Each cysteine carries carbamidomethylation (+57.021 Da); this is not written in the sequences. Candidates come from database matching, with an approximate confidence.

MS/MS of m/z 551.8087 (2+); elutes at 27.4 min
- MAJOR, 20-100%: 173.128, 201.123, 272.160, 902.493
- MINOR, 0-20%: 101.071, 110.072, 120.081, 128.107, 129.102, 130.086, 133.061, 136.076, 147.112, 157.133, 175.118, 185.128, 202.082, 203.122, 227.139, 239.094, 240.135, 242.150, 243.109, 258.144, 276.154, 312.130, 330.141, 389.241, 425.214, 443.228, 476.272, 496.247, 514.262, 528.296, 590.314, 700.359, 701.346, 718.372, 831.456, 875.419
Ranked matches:
1. SLALQNSIEK, high
Mods: none; Molecular formula: C47H83N13O17; Mass error: -0.1 ppm; Matched intensity: 89%; Bond coverage: 8 of 9; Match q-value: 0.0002; Neutral mass: 1101.603 Da; Peptide ends: one end was not made by the enzyme
Peak annotations: 173.128 a2 | 201.123 b2 | 902.493 y8 | 272.160 b3 | 718.372 y6 | 831.456 y7 | 157.133 internal LA-CO | 590.314 y5 | 701.346 y6-NH3 | 147.112 y1 | 185.128 internal LA | 476.272 y4 | 276.154 y2 | 258.144 y2-H2O | 130.086 y1-NH3 | 101.071 imm. Q | 700.359 y6-H2O | 242.150 internal LQ | 129.102 y1-H2O | 330.141 internal QNS | 389.241 y3 | 443.228 internal LQNS | 202.082 internal NS | 243.109 internal QN | 312.130 internal QNS-H2O

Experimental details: For digestion, trypsin was used. Setup: Q Exactive HF, HCD.